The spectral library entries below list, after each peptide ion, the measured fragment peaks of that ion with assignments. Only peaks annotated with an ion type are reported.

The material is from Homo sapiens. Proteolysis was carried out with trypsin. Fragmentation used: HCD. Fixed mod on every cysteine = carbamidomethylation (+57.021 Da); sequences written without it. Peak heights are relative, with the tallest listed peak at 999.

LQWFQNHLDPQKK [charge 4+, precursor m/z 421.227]
225.123	205	b2-NH3
242.149	468	b2
250.663	800	y4++
275.207	223	y2
354.213	154	internal PQK
366.177	100	internal HLD
385.256	191	y3-H2O
386.242	107	y3-NH3
480.218	148	internal NHLD
490.271	135	y8++
500.319	999	y4
527.238	96	internal FQNH
545.290	107	y9-H2O++
545.787	278	y9-NH3++
554.299	192	y9++
615.345	204	y5
619.322	101	y10-NH3++
627.834	527	y10++
728.432	155	y6
P(correct): 0.99

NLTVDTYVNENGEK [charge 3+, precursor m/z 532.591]
129.103	137	y1-H2O
130.087	71	y1-NH3
136.077	999	Y immonium
147.114	109	y1
173.129	220	internal TV-CO
183.114	156	internal TV-H2O
200.141	504	a2
201.124	116	internal TV
211.109	68	b2-NH3
214.120	35	internal VN
215.140	36	internal LT
216.098	51	internal NE-CO
217.083	83	internal DT
226.084	59	internal NE-H2O
228.136	200	b2
244.095	84	internal NE
258.147	52	y2-H2O
301.116	40	internal ENG
311.173	258	b3-H2O
316.152	87	y3-NH3
329.183	66	b3
333.179	150	y3
410.243	141	b4-H2O
430.196	108	y4-NH3
447.223	281	y4
525.268	37	b5-H2O
558.258	138	y5-H2O
576.267	185	y5
626.320	93	b6-H2O
644.332	81	b6
672.300	44	y6-H2O
673.283	331	y6-NH3
690.309	994	y6
771.370	68	y7-H2O
772.356	183	y7-NH3
789.380	446	y7
952.448	42	y8
1168.513	46	y10
P(correct): 0.99